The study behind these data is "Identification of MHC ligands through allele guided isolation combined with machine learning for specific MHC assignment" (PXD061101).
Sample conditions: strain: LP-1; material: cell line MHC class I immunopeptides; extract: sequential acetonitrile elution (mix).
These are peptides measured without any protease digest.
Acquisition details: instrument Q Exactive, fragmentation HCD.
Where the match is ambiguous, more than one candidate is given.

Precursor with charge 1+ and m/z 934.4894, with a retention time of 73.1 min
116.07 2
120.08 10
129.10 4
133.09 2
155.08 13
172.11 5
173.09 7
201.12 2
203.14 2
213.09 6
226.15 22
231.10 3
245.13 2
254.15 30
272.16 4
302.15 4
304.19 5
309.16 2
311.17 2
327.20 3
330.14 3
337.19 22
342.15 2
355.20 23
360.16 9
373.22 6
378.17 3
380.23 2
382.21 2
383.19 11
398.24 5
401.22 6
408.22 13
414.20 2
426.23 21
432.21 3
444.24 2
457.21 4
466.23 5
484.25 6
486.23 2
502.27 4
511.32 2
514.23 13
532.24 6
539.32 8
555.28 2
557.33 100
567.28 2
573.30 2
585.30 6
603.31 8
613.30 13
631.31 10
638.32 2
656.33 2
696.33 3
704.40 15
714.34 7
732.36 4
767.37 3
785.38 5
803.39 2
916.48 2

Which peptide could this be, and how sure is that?
ETFPGVTAL - 99%

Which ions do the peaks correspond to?
203.14 is y2; 304.19 is y3; 557.33 is y6; 704.40 is y7; 231.10 is b2; 378.17 is b3; 532.24 is b5; 631.31 is b6; 732.36 is b7; 803.39 is b8; 539.32 is y6-18; 457.21 is b4-18; 514.23 is b5-18; 613.30 is b6-18; 714.34 is b7-18; 785.38 is b8-18; 603.31 is a6; 916.48 is parent-18; 155.08 is internal PG; 173.09 is internal TA; 201.12 is internal VT; 245.13 is internal FP; 254.15 is internal PGV; 272.16 is internal VTA; 302.15 is internal FPG; 355.20 is internal PGVT; 401.22 is internal FPGV; 426.23 is internal PGVTA; 120.08 is imm F

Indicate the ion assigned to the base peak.
At m/z 557.33: y6, corresponding to the last 6 residues (PGVTAL), charge 1+.

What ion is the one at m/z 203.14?
Identity of m/z 203.14: y2 - the last 2 residues (AL), charge 1+.

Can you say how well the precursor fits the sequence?
Calculated m/z 934.4880 implies an error of +1.5 ppm.